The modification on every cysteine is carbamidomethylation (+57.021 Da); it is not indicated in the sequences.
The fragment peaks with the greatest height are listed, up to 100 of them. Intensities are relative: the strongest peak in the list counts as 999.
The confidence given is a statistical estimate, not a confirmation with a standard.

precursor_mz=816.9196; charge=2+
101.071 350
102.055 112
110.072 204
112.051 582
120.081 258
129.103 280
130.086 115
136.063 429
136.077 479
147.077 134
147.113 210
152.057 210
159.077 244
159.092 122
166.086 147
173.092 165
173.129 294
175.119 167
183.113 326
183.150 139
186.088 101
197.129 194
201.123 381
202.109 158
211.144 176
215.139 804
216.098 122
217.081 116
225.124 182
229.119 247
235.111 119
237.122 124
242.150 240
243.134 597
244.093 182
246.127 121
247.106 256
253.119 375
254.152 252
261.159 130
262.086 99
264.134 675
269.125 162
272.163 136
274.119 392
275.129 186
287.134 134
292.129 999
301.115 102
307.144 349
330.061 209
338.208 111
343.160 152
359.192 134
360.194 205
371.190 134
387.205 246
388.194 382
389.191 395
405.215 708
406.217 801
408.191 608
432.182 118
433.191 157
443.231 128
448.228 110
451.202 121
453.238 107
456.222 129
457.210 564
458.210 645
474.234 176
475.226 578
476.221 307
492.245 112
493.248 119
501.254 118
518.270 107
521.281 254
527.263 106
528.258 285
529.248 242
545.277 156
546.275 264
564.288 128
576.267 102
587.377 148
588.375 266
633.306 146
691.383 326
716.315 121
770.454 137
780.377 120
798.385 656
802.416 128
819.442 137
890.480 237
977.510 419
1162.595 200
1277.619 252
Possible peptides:
1) ELLN[+0.9840]GQSAQGLITCK (99%)
PTMs: deamidation on N4
Chemical formula: C68H117N19O25S
Mass error: +3.5 ppm
Organism: Saccharomyces cerevisiae
Order not shown by the fragments: E1-L2, G5-Q6, G10-L11
Peak labels:
147.11: y1
307.14: y2
408.19: y3
521.28: y4
691.38: y6
819.44: y7
890.48: y8
977.51: y9
1162.60: y11
1277.62: y12
243.13: b2
129.10: y1-18
130.09: y1-17
802.42: y7-17
225.12: b2-18
338.21: b3-18
453.24: b4-18
102.06: a1
215.14: a2
269.13: QSA-18 internal
287.13: QSA internal
301.12: N[+0.9840]GQ internal
101.07: immonium Q

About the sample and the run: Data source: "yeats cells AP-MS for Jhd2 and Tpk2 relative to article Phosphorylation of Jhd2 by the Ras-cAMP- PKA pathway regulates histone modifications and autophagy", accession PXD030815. The sample analysed here came from Saccharomyces cerevisiae. The sample: material: affinity-purified protein complexes from cell lysate; medium: YPD rich medium; time: grown to OD600 1.0; extract: anti-FLAG or IgG bead affinity purification, on-bead trypsin digest. Digestion: trypsin. Instrument = Q Exactive HF; fragmentation = HCD.